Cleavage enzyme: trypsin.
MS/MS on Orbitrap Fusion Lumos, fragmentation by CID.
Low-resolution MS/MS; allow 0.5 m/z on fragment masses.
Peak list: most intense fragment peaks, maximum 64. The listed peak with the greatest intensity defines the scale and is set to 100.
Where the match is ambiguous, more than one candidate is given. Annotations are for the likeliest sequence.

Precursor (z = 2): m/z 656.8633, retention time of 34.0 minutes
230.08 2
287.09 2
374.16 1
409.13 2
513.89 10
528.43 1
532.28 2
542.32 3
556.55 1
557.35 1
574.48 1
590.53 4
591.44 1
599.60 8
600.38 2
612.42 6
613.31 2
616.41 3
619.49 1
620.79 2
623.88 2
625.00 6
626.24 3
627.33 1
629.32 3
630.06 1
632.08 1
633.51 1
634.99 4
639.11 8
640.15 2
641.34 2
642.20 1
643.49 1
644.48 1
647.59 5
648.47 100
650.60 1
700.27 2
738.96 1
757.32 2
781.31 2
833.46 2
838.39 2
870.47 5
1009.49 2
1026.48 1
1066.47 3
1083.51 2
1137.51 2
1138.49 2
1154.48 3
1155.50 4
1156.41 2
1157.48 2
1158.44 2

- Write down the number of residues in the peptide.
  It has 12 residues.

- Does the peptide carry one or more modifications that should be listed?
  Yes. What should be reported: a TMT 6/10/11-plex tag on the N-terminus.

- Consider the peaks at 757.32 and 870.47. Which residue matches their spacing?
  Observed difference: 113.15. Matching residue: leucine or isoleucine (L/I). Residue mass: 113.08.

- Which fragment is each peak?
  629.32	b(5)
757.32	b(7)
870.47	b(8)
542.32	b(10)++
1066.47	b(10)-NH3
513.89	y(11)++ or b(9)++

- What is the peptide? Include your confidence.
  [TMT6plex]-GSTGPAGIRGPN (confidence 99%)

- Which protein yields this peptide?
  Collagen alpha-2(I) chain (Col1a2, Q01149), residues 430 to 441.

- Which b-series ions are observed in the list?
  b5, b7, b8 and b10.

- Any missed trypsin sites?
  1, on the C-terminal side of R9.

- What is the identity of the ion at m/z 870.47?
  m/z 870.47, ion b(8), the first 8 residues (GSTGPAGI), charge 1+.